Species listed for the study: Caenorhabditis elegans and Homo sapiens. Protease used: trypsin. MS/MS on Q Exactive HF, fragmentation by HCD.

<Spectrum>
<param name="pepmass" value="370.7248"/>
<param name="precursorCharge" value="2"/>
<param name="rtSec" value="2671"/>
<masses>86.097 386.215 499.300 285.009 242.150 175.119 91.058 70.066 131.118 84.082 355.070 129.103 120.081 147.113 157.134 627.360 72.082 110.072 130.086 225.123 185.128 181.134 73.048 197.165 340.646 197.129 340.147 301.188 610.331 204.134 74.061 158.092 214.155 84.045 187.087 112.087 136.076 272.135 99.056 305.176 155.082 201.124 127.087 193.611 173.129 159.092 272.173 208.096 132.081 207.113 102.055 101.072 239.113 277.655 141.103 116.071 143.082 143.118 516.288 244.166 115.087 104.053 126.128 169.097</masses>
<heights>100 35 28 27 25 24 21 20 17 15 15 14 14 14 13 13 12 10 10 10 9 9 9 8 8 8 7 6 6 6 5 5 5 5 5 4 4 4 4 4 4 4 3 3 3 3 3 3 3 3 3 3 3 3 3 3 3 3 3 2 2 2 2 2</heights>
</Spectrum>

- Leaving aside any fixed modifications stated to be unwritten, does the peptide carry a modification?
  No.

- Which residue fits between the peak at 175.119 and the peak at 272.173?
  Gap: 97.054 | Match: proline (P) | Residue mass: 97.053

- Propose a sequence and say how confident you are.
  {"IGAVQPR": "good, 85%"}

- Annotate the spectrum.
  70.066 immonium P, 72.082 immonium V, 84.045 immonium Q-NH3, 86.097 immonium L/I, 101.072 immonium Q, 112.087 immonium R-NH3, 143.118 a(2)+, 158.092 y(1)-NH3+, 175.119 y(1)+, 214.155 a(3)+, 242.150 b(3)+, 272.173 y(2)+, 499.300 y(4)+, 610.331 y(6)-NH3+, 627.360 y(6)+

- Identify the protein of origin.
  Nuclear hormone receptor family member nhr-71 (nhr-71, Q9GTD4, Caenorhabditis elegans), residues 78 to 84.

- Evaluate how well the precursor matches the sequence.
  Since the calculated m/z is 370.7243, the error works out to +1.3 ppm.

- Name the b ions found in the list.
  b3.